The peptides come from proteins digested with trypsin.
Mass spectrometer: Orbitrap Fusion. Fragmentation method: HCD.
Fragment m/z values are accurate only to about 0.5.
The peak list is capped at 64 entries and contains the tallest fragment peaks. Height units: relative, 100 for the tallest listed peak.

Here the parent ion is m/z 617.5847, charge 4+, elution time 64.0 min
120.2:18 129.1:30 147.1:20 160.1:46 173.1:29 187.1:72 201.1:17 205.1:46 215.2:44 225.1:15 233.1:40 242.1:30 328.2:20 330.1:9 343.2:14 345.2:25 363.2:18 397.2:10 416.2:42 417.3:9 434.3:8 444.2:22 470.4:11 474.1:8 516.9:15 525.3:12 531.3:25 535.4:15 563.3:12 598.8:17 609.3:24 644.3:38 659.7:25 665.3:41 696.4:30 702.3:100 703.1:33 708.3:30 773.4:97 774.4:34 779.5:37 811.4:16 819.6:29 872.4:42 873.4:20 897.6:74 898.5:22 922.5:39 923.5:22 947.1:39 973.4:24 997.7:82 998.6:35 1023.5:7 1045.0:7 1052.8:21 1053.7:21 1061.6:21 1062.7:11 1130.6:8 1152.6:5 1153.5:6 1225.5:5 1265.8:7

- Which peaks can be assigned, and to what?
  y1 (147.1), y3 (397.2), y4 (525.3), y8 (1023.5), y9 (1152.6), y10 (1265.8), y13++ (811.4), y15++ (897.6), y15+++ (598.8), y16++ (947.1), y17++ (997.7), y17+++ (665.3), y18++ (1061.6), y18+++ (708.3), y20+++ (779.5), b2 (233.1), b4 (474.1), y1-H2O (129.1), y18-H2O++ (1052.8), b2-H2O (215.2), b3-H2O (328.2), a2 (205.1)

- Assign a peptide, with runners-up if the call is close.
  #1 MTIQTVGDEKVLEQIEKQLHK: almost certain, 99%

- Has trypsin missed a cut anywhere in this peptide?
  The missed-cleavage count is 2, with no cut after K10 and K17.

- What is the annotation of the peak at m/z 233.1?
  Assignment for m/z 233.1: b2, i.e. the first 2 residues (MT), charge 1+.